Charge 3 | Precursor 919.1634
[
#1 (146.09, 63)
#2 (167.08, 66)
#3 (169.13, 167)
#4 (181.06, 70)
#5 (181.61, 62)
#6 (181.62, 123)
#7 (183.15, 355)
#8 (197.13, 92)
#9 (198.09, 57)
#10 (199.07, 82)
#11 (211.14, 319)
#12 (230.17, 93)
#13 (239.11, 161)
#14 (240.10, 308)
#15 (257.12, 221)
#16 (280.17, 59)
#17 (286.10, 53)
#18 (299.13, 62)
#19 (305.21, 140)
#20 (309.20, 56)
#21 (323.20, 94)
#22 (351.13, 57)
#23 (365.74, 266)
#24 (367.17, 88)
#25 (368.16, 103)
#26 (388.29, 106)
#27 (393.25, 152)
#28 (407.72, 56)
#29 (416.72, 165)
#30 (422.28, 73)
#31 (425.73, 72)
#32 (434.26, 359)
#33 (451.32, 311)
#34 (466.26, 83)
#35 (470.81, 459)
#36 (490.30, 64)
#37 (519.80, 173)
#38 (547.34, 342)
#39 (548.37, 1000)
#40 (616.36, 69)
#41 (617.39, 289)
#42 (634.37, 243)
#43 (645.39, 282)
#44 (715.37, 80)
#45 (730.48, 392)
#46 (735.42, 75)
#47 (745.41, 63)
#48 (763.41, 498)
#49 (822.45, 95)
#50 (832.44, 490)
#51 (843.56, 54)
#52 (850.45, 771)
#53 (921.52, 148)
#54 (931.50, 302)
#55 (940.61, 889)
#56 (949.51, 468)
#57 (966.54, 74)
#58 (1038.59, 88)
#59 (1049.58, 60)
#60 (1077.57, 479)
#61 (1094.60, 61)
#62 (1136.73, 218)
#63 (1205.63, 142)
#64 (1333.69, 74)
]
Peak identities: internal PV-CO at 169.13; internal PL-CO at 183.15; internal PV at 197.13; internal PL at 211.14; internal QQ at 257.12; whole tag at 305.21; y3-H3PO4++ at 309.20; y4-H3PO4++ at 365.74; y5-H3PO4++ at 422.28; b1 at 434.26; y1 at 451.32; y6-H3PO4++ at 470.81; y6++ at 519.80; b2 at 547.34; y2 at 548.37; b3-H2O at 616.36; y3-H3PO4 at 617.39; b3 at 634.37; y3 at 715.37; y4-H3PO4 at 730.48; a4 at 735.42; b4-H2O at 745.41; b4 at 763.41; a5 at 822.45; b5-H2O at 832.44; y5-H3PO4 at 843.56; b5 at 850.45; a6 at 921.52; b6-H2O at 931.50; y6-H3PO4 at 940.61; b6 at 949.51; y6 at 1038.59; a7 at 1049.58; b7 at 1077.57; y8-H3PO4 at 1136.73; b8 at 1205.63; b9 at 1333.69
Best hit: [TMTpro]-ELSESVQQQSTPVPLIS[Phospho]PK[TMTpro]
How sure: very strong
Modifications: a TMTpro tag on the N-terminus, phosphorylation on S17 and a TMTpro tag on K19
Precursor error: -0.7 ppm
Bond coverage: 13 of 18
Protein match: MYND-type zinc finger-containing chromatin reader ZMYND8 (ZMYND8, Q9ULU4)
Position in protein: 531-549
Organism: Homo sapiens
Precursor neutral mass: 2754.468 Da

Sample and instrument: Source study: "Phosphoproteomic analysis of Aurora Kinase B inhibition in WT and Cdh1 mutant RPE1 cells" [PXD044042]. Source species: Homo sapiens. The sample: strain: RPE1; material: cells; tmt mix: wild type and Cdh1 mutant, barasertib and untreated. The protease here was trypsin. Note that the data were acquired on Orbitrap Eclipse with HCD fragmentation.